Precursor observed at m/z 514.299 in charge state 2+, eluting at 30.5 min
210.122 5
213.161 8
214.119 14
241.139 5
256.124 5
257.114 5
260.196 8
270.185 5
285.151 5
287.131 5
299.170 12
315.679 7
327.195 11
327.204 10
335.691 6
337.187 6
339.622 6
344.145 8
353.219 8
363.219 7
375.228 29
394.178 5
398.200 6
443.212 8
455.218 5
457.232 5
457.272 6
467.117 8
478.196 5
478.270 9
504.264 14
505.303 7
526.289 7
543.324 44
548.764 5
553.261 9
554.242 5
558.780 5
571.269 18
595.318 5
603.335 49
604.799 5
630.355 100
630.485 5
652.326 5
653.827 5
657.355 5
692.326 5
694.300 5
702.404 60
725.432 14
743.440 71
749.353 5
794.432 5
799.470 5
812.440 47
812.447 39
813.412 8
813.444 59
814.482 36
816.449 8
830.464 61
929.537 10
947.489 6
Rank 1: GGVALSPASIR
How sure: very high
Share of listed intensity explained: 32%
Bonds covered: 5 of 10
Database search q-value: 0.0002
Organism: Caulobacter vibrioides
Neutral mass: 1026.583 Da
Stretches of unproven order: P7-R11
Peak annotations: y6+ 630.355 | y7+ 743.440 | y5+ 543.324 | y8+ 814.482 | b3+ 214.119 | y7-H2O+ 725.432 | y7-H2O++ 363.219 | y6++ 315.679 | y5-NH3+ 526.289 | y9++ 457.272 | b4+ 285.151
Likely also present: VVQVVEDLK [z=2] - y2+ 260.196 | b3+ 327.204 | y4+ 504.264 | y5+ 603.335 | y6+ 702.404 | y7+ 830.464

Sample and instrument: Species: Caulobacter vibrioides NA1000. Recorded for this sample: strain: NA1000; material: whole cells. Digestion protease: trypsin. MS used: timsTOF Pro.